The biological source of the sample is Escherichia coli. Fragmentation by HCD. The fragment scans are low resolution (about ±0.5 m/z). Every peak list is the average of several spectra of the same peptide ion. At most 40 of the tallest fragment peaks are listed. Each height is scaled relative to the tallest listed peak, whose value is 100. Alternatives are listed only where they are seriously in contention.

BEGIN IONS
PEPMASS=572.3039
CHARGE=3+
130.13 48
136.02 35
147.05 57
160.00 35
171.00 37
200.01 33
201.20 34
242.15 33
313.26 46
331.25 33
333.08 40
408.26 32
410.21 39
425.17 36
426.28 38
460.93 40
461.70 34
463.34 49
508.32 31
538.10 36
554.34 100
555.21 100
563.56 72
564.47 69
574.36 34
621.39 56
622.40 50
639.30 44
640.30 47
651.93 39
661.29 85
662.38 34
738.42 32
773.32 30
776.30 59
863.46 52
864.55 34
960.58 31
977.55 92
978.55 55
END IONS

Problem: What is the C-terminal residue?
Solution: Residue: lysine (K).

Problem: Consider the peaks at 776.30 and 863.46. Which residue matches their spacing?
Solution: It works out to 87.16, which fits serine (S) (residue mass 87.03).

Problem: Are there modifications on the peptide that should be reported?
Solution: No reportable modification.

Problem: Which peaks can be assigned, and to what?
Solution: y9 at 977.55, y6 at 661.29, y7 at 776.30, y1 at 147.05, y9 M+1 at 978.55, y8 at 863.46, b6 at 639.30, y3 at 333.08, b4 at 410.21, b5 at 538.10, y5 at 574.36, y6 M+1 at 662.38, y8 M+1 at 864.55, b7 at 738.42

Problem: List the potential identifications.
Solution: LPQAQTVNSDSLQSVK, probability 99%